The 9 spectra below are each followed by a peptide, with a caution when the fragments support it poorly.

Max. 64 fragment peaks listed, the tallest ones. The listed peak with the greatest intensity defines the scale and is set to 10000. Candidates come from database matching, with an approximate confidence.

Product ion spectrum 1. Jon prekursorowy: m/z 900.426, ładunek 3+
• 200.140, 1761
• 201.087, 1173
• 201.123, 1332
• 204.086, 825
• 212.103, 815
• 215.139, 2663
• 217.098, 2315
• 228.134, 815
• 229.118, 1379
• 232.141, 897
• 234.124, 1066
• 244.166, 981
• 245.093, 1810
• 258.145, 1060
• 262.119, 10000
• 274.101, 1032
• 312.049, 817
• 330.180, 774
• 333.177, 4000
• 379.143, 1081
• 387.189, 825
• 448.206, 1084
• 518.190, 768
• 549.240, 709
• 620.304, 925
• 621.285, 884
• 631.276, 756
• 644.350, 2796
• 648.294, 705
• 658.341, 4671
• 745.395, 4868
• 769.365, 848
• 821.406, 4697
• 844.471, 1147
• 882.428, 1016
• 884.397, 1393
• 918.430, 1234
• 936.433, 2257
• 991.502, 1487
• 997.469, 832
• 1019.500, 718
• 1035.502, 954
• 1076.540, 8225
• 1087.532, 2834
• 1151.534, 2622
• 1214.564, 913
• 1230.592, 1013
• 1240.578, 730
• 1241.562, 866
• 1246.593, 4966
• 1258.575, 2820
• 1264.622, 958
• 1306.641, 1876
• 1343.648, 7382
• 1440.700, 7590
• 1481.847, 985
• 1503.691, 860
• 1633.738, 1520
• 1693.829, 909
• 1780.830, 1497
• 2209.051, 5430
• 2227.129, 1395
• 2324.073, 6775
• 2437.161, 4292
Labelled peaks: 333.18 [y3+], 448.21 [y4+], 658.34 [y6+], 821.41 [y7+], 936.43 [y8+], 1035.50 [y9+], 1246.59 [y11+], 1343.65 [y12+], 1440.70 [y13+], 1019.50 [y18++], 2209.05 [y20+], 2324.07 [y21+], 2437.16 [y22+], 262.12 [b2+], 1258.58 [b11+], 258.15 [y2-H2O+], 918.43 [y8-H2O+], 245.09 [b2-NH3+], 1240.58 [b11-H2O+], 1241.56 [b11-NH3+], 621.29 [b11-NH3++], 234.12 [a2+], 1230.59 [a11+], 200.14 [int NI-CO], 201.12 [int ID-CO], 212.10 [int PN], 228.13 [int NI], 229.12 [int ID], 620.30 [int PPPNVD]
Peptide call: FNIDGNNERPTPPPNVDYPLDGEK isolated at M+1
Confidence: 85%
Other possibilities: anything else 15%
Molecular formula: C118H176N32O41
Backbone bonds with an ion: 13 of 23
Protein: Actin-related protein 10 (Actr10, Q9QZB7)
Species: Mus musculus
Residues the ladder does not order: F1-N2, G5-N6, N7-T11, P14-N15, P19-L20, G22-K24

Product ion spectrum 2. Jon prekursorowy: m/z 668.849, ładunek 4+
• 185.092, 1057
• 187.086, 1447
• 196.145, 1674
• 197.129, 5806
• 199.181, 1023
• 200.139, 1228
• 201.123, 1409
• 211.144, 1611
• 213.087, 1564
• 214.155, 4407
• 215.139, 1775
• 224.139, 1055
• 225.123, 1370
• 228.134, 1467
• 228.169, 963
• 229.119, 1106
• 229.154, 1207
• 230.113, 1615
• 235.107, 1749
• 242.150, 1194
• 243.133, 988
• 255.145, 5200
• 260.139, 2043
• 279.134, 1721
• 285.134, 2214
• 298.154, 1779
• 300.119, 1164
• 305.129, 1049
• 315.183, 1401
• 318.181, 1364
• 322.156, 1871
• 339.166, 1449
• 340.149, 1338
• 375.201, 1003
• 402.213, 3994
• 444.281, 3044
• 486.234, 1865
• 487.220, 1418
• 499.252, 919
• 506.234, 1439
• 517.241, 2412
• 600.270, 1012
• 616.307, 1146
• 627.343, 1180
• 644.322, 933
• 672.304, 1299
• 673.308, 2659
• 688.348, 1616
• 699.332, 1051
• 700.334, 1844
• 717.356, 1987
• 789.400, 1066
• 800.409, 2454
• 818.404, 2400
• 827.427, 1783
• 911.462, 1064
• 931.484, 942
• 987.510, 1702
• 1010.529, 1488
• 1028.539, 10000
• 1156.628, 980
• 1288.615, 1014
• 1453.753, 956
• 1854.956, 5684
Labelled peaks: 255.15 [y2+], 402.21 [y3+], 517.24 [y4+], 616.31 [y5+], 717.36 [y6+], 931.48 [y8+], 1028.54 [y9+], 1156.63 [y10+], 242.15 [b2+], 1854.96 [b16+], 1010.53 [y9-H2O+], 224.14 [b2-H2O+], 225.12 [b2-NH3+], 339.17 [b3-H2O+], 340.15 [b3-NH3+], 486.23 [b4-H2O+], 487.22 [b4-NH3+], 672.30 [b5-H2O+], 800.41 [b6-H2O+], 700.33 [b12-H2O++], 214.16 [a2+], 185.09 [int PD-CO], 197.13 [int LT-H2O], 200.14 [int QV-CO], 201.12 [int TV], 211.14 [int PL], 213.09 [int PD], 215.14 [int LT], 228.13 [int QV], 228.17 [int VK], 229.12 [int ID], 230.11 [int TQ], 285.13 [int FH], 300.12 [int PDS], 315.18 [int WK]
Peptide call: QIDFWKPDSATQVKPLTTVDFHV
Confidence: 99%
Molecular formula: C124H186N30O36
Backbone bonds with an ion: 10 of 22
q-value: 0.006
Protein: Carboxypeptidase B (Cpb1, B2RS76)
Species: Mus musculus
Residues the ladder does not order: Q1-I2, D3-V13, H22-V23

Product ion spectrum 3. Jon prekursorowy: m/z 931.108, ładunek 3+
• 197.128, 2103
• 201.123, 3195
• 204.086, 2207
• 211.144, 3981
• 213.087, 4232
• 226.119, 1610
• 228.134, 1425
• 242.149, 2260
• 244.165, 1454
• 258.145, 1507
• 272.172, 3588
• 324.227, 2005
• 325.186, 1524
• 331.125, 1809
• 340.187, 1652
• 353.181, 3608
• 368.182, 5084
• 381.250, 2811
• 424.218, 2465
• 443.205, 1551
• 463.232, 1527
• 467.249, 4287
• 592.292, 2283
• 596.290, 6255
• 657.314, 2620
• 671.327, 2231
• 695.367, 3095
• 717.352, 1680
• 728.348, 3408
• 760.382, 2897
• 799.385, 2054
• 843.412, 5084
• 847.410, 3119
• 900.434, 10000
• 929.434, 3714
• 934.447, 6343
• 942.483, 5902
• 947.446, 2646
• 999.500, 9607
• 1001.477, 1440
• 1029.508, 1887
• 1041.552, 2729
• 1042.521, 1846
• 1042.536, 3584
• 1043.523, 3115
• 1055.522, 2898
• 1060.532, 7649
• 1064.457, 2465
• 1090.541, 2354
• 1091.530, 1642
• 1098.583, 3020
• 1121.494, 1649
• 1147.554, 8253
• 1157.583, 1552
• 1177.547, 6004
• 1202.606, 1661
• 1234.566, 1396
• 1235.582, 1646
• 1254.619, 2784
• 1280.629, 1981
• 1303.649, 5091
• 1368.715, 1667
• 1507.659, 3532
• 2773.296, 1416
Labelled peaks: 463.23 [y4+], 657.31 [y5+], 728.35 [y6+], 799.39 [y7+], 900.43 [y8+], 999.50 [y9+], 443.21 [b4+], 1064.46 [b10+], 1177.55 [b11+], 1507.66 [b14+], 258.15 [int GSL], 331.13 [int SEN]
Peptide call: TGFHFC(cam)GGSLISENWVVTAAH(cam)C(cam)GVK
Confidence: 40%
Other possibilities: anything else 60%

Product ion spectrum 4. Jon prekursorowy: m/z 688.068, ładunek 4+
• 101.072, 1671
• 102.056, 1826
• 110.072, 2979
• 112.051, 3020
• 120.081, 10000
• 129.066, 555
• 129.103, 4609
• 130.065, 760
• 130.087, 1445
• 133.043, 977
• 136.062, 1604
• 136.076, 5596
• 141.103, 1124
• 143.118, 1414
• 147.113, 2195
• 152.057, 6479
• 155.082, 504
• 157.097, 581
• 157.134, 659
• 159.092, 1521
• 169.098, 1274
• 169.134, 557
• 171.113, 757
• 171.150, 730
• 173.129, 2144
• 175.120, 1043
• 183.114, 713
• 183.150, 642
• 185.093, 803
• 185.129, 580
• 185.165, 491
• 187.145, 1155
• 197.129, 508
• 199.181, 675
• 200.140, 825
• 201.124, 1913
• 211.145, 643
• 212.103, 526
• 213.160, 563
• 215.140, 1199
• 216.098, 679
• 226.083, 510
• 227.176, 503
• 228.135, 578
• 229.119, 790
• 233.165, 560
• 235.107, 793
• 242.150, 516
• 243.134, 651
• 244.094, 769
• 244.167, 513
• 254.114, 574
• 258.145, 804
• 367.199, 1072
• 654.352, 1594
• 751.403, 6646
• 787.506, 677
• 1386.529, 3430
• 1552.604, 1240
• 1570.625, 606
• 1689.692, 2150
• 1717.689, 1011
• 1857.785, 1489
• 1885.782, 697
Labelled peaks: 147.11 [y1+], 367.20 [y3+], 654.35 [y6+], 751.40 [y7+], 244.09 [b2+], 1386.53 [b12+], 1570.63 [b14+], 1717.69 [b15+], 1885.78 [b17+], 129.10 [y1-H2O+], 130.09 [y1-NH3+], 226.08 [b2-H2O+], 1552.60 [b14-H2O+], 216.10 [a2+], 1689.69 [a15+], 1857.79 [a17+], 242.15 [int GAL], 258.15 [int SLG], 101.07 [immonium Q], 102.06 [immonium E], 120.08 [immonium F], 133.04 [immonium C(cam)], 136.08 [immonium Y]
Peptide call: NEC(cam)LEAGALFQDPSFPALPSSLGYK with a calcium ion in place of two protons (+37.947 Da); the site is not settled
Confidence: 40%
Other possibilities: anything else 60%

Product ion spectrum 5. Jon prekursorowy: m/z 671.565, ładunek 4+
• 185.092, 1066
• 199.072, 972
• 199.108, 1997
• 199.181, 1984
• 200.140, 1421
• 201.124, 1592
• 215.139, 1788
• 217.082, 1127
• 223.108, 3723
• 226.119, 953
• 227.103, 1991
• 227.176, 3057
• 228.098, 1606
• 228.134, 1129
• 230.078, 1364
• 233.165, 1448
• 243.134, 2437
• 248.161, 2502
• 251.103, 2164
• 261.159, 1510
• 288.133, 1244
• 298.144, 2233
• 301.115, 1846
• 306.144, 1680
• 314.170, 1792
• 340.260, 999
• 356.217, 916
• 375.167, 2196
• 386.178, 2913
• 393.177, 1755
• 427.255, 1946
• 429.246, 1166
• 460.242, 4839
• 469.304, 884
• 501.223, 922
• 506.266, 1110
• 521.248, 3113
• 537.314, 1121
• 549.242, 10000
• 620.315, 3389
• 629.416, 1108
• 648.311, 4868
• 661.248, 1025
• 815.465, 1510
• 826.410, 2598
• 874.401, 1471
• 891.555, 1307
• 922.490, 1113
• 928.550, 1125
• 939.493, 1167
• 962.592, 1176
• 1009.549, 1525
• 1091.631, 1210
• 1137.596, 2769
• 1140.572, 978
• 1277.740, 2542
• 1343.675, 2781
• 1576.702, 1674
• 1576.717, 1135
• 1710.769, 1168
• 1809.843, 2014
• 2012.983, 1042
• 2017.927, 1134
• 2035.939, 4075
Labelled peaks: no assignments
Peptide call: no peptide assigned

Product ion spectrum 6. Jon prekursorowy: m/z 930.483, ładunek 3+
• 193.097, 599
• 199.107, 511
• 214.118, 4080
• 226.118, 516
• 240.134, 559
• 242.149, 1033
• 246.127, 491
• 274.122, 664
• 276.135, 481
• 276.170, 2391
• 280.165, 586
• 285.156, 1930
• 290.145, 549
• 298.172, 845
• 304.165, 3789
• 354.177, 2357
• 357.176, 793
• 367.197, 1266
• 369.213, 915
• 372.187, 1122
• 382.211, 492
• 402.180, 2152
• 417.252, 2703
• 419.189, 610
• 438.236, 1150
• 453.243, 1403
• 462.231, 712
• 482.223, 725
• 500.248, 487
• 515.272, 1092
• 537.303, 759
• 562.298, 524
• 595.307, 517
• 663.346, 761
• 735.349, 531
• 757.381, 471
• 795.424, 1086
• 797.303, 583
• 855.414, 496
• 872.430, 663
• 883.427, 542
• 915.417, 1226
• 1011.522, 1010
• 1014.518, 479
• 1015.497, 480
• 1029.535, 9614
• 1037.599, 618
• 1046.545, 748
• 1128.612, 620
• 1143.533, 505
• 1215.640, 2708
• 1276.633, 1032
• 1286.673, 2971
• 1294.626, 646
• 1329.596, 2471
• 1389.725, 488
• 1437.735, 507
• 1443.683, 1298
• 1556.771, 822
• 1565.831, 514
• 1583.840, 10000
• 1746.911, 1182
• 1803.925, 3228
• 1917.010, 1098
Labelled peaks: 357.18 [y6++], 855.41 [y8+], 1746.91 [y17+], 1803.93 [y18+], 1917.01 [y19+], 199.11 [b2-NH3+]
Peptide call: SKDDQVTVIGAGVTLHEALAAAESLKK with a calcium ion in place of two protons (+37.947 Da) (unlocalised)
Confidence: 40%
Other possibilities: anything else 60%

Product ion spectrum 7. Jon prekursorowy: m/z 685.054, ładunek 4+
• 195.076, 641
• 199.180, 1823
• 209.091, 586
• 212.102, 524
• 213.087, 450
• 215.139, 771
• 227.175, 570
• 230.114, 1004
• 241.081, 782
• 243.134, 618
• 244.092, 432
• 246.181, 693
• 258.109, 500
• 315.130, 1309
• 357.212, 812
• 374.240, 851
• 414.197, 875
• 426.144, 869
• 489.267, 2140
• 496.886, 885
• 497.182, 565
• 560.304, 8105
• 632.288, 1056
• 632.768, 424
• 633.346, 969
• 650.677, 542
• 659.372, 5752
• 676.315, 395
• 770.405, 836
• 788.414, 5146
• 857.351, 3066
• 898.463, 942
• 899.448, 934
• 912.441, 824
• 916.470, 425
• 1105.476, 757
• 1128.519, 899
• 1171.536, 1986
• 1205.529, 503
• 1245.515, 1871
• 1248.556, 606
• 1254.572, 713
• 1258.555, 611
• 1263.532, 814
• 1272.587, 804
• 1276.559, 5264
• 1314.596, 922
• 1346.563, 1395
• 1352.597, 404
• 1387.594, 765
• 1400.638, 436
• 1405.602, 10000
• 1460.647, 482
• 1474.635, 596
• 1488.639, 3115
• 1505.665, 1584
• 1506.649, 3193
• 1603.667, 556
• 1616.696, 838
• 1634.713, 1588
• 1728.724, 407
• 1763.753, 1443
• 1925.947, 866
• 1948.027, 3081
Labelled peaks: no assignments
Peptide call: none found

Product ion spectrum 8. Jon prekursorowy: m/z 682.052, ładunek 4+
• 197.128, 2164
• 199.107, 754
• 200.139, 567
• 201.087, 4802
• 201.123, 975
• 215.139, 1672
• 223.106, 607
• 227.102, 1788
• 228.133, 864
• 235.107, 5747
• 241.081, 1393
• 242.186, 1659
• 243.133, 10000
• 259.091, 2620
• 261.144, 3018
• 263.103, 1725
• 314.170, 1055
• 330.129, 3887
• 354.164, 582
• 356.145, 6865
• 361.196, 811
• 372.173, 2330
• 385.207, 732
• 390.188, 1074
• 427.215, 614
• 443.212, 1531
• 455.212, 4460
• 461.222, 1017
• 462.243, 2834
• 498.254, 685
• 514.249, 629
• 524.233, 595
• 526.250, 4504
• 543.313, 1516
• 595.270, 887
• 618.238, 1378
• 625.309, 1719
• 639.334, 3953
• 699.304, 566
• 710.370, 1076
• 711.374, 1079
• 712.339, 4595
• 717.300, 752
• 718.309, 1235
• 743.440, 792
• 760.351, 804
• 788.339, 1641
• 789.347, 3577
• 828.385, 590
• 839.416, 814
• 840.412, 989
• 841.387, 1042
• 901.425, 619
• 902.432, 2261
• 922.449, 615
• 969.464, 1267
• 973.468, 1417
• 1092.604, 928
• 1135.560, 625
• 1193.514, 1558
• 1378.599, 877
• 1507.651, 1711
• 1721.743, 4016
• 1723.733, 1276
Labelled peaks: 361.20 [y2+], 462.24 [y3+], 625.31 [y4+], 712.34 [y5+], 841.39 [y6+], 1193.51 [b11+], 1507.65 [b13+], 1721.74 [b15+]
Peptide call: GQELAFPLSPDWQVDYESYTWR plus a calcium ion in place of two protons (+37.947 Da), site not determined
Confidence: 40%
Other possibilities: anything else 60%

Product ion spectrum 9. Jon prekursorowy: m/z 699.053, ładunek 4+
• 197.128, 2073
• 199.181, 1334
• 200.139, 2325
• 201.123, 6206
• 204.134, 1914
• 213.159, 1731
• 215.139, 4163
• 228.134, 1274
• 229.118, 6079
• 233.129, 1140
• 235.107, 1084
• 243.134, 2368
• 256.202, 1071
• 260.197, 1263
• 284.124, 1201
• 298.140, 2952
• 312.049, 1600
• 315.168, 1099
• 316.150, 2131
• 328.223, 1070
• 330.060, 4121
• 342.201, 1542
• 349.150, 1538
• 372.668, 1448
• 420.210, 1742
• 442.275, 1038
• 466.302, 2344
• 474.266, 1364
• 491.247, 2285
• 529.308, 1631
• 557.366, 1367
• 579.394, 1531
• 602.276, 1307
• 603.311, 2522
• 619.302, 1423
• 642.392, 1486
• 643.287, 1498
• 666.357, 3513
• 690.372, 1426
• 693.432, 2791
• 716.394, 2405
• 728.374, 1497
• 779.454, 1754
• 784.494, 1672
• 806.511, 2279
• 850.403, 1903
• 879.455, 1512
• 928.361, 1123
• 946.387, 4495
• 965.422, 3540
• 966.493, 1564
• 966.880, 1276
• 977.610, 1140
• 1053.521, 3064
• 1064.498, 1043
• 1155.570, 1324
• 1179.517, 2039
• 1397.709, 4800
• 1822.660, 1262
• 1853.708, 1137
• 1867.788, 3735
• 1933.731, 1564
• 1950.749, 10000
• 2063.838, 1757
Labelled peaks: 204.13 [y2+], 420.21 [y4+], 491.25 [y5+], 619.30 [y6+], 1853.71 [y15+], 1950.75 [y16+], 2063.84 [y17+], 229.12 [b2+], 316.15 [b3+], 1867.79 [b16+], 315.17 [y3-H2O+], 602.28 [y6-NH3+], 1933.73 [y16-NH3+], 966.88 [y16-H2O++], 298.14 [b3-H2O+], 201.12 [a2+]
Peptide call: LDSVESVLPYEYTAFDFC(cam)QASEGK with a calcium ion in place of two protons (+37.947 Da) (unlocalised)
Confidence: 40%
Other possibilities: anything else 60%

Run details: The sample was sourced from Mus musculus. Digestion of the proteins employed trypsin. Acquisition was done on timsTOF. Multiply charged fragments may be listed at their singly charged m/z, since the data were charge-deconvoluted.